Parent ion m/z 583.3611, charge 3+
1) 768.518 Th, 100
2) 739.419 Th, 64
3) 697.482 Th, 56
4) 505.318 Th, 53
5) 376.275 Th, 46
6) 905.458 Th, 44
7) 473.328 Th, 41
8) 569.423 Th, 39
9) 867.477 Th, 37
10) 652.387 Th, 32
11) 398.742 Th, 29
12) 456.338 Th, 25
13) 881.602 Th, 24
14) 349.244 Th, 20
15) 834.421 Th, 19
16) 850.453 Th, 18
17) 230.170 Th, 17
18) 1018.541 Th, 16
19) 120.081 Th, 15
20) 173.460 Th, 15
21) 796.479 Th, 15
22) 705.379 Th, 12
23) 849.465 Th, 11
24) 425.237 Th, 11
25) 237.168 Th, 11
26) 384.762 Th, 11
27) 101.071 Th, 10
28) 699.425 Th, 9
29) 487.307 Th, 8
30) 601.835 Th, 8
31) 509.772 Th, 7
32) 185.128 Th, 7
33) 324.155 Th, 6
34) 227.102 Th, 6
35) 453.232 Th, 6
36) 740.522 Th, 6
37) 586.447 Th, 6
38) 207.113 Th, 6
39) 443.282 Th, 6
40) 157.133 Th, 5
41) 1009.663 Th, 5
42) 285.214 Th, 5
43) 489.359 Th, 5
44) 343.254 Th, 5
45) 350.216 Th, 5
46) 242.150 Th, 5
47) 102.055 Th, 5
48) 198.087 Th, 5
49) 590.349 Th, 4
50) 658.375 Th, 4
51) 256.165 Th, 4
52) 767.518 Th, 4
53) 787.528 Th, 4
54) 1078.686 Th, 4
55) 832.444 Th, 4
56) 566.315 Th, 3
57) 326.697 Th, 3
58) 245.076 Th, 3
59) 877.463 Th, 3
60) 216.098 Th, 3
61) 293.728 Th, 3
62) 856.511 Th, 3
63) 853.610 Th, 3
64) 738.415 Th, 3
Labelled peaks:
- 376.28: y(1)
- 505.32: y(2)
- 652.39: y(3)
- 326.70: y(3)²⁺
- 739.42: y(4)
- 867.48: y(5)
- 343.25: b(1)
- 456.34: b(2)
- 569.42: b(3)
- 697.48: b(4)
- 768.52: b(5)
- 881.60: b(6)
- 1009.66: b(7)
- 487.31: y(2)-H2O
- 849.47: y(5)-H2O
- 850.45: y(5)-NH3
- 425.24: y(5)-H2O²⁺
- 1078.69: b(8)-H2O
- 740.52: a(5)
- 853.61: a(6)
- 157.13: int AI-CO
- 185.13: int AI
- 198.09: int QS-H2O
- 216.10: int QS
- 242.15: int LQ
- 101.07: Imm-Q
- 102.06: Imm-E
- 120.08: Imm-F
- 230.17: intact tag
Peptide call: [+229.1629]-LLLQAIQSFEK[+229.1629]
Probability correct: 0.99
Alternatives: none in contention
Modifications: a TMT 6/10/11-plex tag on the N-terminus and a TMT 6/10/11-plex tag on K11 | Monoisotopic mass: 1747.0650 Da | Share of listed intensity explained: 64% | Backbone bonds with an ion: 10 of 10 | From protein: Inhibitor of nuclear factor kappa-B kinase subunit beta (IKBKB, O14920) | Residues: 593-603 | Observed mass: 1747.061 Da | Residues whose order the peaks leave open: none

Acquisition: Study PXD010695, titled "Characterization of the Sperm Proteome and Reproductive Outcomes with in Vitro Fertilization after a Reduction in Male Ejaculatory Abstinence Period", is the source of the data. This one is from Homo sapiens. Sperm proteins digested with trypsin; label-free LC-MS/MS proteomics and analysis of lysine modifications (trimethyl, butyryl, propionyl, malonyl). Recorded for this sample: material: sperm from semen; clinical group: normal. The protease used was trypsin. The instrument in this experiment was Orbitrap Fusion; ions were fragmented by HCD.